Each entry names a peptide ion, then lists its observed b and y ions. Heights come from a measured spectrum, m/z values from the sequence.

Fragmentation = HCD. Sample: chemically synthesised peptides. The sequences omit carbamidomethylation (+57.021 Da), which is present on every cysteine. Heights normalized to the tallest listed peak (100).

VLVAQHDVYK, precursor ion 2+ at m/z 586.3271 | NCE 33
[147.1128,31] (y1+)
[213.1598,100] (b2+)
[310.1761,12] (y2+)
[312.2282,13] (b3+)
[395.1981,4] (y6++)
[409.2445,7] (y3+)
[430.7167,27] (y7++)
[480.2509,46] (y8++)
[524.2715,17] (y4+)
[536.7929,18] (y9++)
[661.3304,41] (y5+)
[763.4097,16] (b7+)
[789.3890,18] (y6+)
[860.4261,98] (y7+)
[862.4781,12] (b8+)
[959.4945,91] (y8+)
[1025.5415,4] (b9+)
[1072.5786,9] (y9+)

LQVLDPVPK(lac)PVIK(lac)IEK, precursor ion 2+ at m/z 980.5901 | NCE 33
[147.1128,11] (y1+)
[242.1499,100] (b2+)
[341.2183,45] (b3+)
[454.3024,5] (b4+)
[569.3293,9] (b5+)
[589.3555,12] (y4+)
[598.3685,20] (y9++)
[702.4396,11] (y5+)
[765.4505,5] (b7+)
[898.5608,53] (y7+)
[1098.6769,3] (y8+)
[1195.7296,95] (y9+)
[1294.7981,5] (y10+)
[1391.8508,61] (y11+)
[1506.8778,16] (y12+)
[1619.9618,9] (y13+)
[1719.0303,3] (y14+)

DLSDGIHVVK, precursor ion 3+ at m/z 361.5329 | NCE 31
[147.1128,54] (y1+)
[173.1284,22] (y3++)
[229.1183,17] (b2+)
[241.6579,12] (y4++)
[246.1812,26] (y2+)
[298.2000,4] (y5++)
[326.7107,51] (y6++)
[345.2496,12] (y3+)
[384.2242,23] (y7++)
[427.7402,100] (y8++)
[482.3085,36] (y4+)
[484.2822,3] (y9++)
[595.3926,9] (y5+)
[652.4141,48] (y6+)
[767.4410,14] (y7+)
[854.4730,1] (y8+)